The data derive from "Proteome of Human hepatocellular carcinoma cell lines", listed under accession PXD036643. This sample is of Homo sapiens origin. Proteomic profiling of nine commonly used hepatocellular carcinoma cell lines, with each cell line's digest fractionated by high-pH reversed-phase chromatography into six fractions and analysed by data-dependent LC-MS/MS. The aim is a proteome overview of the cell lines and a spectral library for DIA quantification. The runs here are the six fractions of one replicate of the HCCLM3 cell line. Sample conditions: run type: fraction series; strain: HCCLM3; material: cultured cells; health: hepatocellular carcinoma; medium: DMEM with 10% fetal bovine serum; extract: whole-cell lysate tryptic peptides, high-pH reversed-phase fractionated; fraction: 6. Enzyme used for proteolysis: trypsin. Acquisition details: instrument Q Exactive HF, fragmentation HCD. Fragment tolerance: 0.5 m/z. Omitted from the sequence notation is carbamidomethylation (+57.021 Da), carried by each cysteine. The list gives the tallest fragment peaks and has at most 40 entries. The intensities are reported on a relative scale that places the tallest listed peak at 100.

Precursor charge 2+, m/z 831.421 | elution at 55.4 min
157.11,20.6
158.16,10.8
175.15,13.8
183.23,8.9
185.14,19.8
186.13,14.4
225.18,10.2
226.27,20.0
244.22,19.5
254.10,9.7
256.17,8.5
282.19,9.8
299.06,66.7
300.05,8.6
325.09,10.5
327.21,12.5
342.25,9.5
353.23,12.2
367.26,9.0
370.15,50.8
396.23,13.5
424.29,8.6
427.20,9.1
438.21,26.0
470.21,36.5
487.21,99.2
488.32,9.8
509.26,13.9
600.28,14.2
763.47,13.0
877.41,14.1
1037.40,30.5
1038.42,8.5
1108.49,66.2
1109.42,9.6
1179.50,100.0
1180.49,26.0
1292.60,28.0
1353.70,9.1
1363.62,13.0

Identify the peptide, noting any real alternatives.
ALNALAACNYLPQSR 99%

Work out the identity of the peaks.
- y10, 1179.50
- y4, 487.21
- b3, 299.06
- y9, 1108.49
- b4, 370.15
- y4-NH3, 470.21
- y8, 1037.40
- y11, 1292.60
- y10 M+1, 1180.49
- a2, 157.11
- b2, 185.14
- y5, 600.28
- y7, 877.41
- y1, 175.15
- y12, 1363.62
- y6, 763.47
- b4-NH3, 353.23
- b3-NH3, 282.19
- y4 M+1, 488.32
- y9 M+1, 1109.42
- a4, 342.25
- y8 M+1, 1038.42